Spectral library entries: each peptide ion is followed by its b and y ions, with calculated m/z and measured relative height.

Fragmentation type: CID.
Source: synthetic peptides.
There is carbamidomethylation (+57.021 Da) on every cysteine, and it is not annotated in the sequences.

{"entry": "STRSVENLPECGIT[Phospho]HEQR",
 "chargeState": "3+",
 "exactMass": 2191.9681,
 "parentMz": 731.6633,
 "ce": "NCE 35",
 "mz_array": [285.14, 303.18, 330.67, 345.19, 387.69, 432.22, 444.23, 460.70, 492.76, 531.29, 540.72, 557.28, 569.28, 605.24, 637.30, 653.77, 660.33, 665.81, 710.31, 722.35, 750.29, 767.33, 774.37, 863.38, 881.38, 887.46, 920.40, 924.90, 945.91, 984.51, 1002.95, 1009.94, 1080.43, 1113.55, 1209.47, 1273.58, 1306.52, 1330.61, 1443.69],
 "intensity_array": [6, 26, 2, 4, 10, 13, 8, 4, 9, 7, 13, 5, 17, 94, 16, 66, 17, 9, 13, 67, 4, 9, 42, 2, 3, 100, 11, 2, 20, 2, 5, 14, 4, 19, 13, 6, 13, 2, 2],
 "annotation": ["y4^2+", "y2", "b6^2+", "b3", "b7^2+", "y3", "b8^2+", "y7^2+", "b9^2+", "b5", "y8^2+", "b10^2+", "y4", "y9^2+", "b11^2+", "y10^2+", "b6", "b12^2+", "y11^2+", "b13^2+", "y5", "y12^2+", "b7", "y6", "y14^2+", "b8", "y7", "y15^2+", "b16^2+", "b9", "y16^2+", "b17^2+", "y8", "b10", "y9", "b11", "y10", "b12", "b13"]}

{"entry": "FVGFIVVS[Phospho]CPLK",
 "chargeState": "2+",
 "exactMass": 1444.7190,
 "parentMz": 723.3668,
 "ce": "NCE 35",
 "mz_array": [247.14, 260.20, 304.17, 357.25, 392.18, 441.71, 451.23, 498.25, 517.28, 564.32, 571.79, 600.30, 649.83, 663.39, 684.28, 762.45, 783.35, 882.42, 929.45, 995.50, 1089.48, 1142.57, 1186.54, 1199.59, 1299.62],
 "intensity_array": [15, 3, 21, 23, 2, 2, 35, 13, 40, 84, 13, 36, 24, 76, 100, 35, 45, 82, 12, 59, 5, 6, 4, 40, 11],
 "annotation": ["b2", "y2", "b3", "y3", "y6^2+", "y7^2+", "b4", "y8^2+", "y4", "b5", "y9^2+", "y10^2+", "y11^2+", "b6", "y5", "b7", "y6", "y7", "b8", "y8", "b9", "y9", "b10", "y10", "b11"]}

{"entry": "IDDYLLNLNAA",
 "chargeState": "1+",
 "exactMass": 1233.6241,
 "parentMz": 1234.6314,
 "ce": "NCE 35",
 "mz_array": [502.26, 507.21, 615.35, 620.29, 728.43, 733.38, 847.42, 891.49, 960.50, 1074.55, 1145.58],
 "intensity_array": [4, 3, 7, 8, 3, 8, 23, 2, 44, 30, 100],
 "annotation": ["y5", "b4", "y6", "b5", "y7", "b6", "b7", "y8", "b8", "b9", "b10"]}

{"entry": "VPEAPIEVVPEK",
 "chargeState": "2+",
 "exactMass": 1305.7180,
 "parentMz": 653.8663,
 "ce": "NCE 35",
 "mz_array": [197.13, 326.17, 373.21, 397.21, 455.77, 472.28, 491.28, 571.34, 604.33, 607.34, 700.39, 736.39, 813.47, 835.46, 910.52, 934.52, 981.56, 1110.60, 1160.62, 1207.66],
 "intensity_array": [2, 5, 25, 12, 7, 9, 3, 4, 100, 2, 4, 4, 2, 10, 56, 19, 17, 15, 1, 2],
 "annotation": ["b2", "b3", "y3", "b4", "y8^2+", "y4", "y9^2+", "y5", "y11^2+", "b6", "y6", "b7", "y7", "b8", "y8", "b9", "y9", "y10", "b11", "y11"]}

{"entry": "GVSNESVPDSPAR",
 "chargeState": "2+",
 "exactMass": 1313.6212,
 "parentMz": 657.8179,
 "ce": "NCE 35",
 "mz_array": [343.21, 430.24, 487.21, 536.26, 574.25, 579.77, 642.32, 673.32, 741.39, 828.42, 885.39, 957.46, 972.43],
 "intensity_array": [4, 4, 5, 1, 3, 6, 100, 21, 6, 12, 1, 2, 3],
 "annotation": ["y3", "y4", "b5", "y10^2+", "b6", "y11^2+", "y6", "b7", "y7", "y8", "b9", "y9", "b10"]}

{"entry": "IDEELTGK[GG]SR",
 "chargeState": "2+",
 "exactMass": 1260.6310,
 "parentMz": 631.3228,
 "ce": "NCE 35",
 "mz_array": [229.12, 262.15, 358.16, 388.22, 452.75, 487.20, 500.75, 504.29, 517.27, 544.27, 561.31, 574.78, 600.29, 662.36, 701.34, 758.36, 775.44, 904.48, 1000.49, 1033.53, 1087.53, 1148.55],
 "intensity_array": [7, 18, 6, 2, 2, 32, 1, 14, 23, 2, 84, 41, 26, 100, 10, 4, 43, 18, 19, 9, 5, 3],
 "annotation": ["b2", "y2", "b3", "y6^2+", "y7^2+", "b4", "b8^2+", "y3", "y8^2+", "b9^2+", "y4", "y9^2+", "b5", "y5", "b6", "b7", "y6", "y7", "b8", "y8", "b9", "y9"]}

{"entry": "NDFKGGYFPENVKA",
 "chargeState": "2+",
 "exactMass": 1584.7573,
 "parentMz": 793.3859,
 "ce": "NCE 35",
 "mz_array": [230.08, 317.22, 377.15, 431.26, 484.25, 505.24, 512.76, 541.27, 560.30, 562.26, 578.26, 605.32, 619.28, 635.28, 657.36, 678.85, 684.81, 736.36, 748.86, 782.35, 804.43, 929.42, 967.49, 1024.51, 1026.47, 1081.53, 1155.51, 1209.63, 1269.55, 1356.69, 1368.62],
 "intensity_array": [1, 2, 18, 5, 2, 4, 3, 1, 2, 10, 4, 20, 4, 7, 55, 100, 84, 7, 30, 13, 14, 37, 7, 15, 4, 67, 9, 11, 7, 1, 27],
 "annotation": ["b2", "y3", "b3", "y4", "y8^2+", "b4", "y9^2+", "y10^2+", "y5", "b5", "b10^2+", "y11^2+", "b6", "b11^2+", "y6", "y12^2+", "b12^2+", "y13^2+", "b13^2+", "b7", "y7", "b8", "y8", "y9", "b9", "y10", "b10", "y11", "b11", "y12", "b12"]}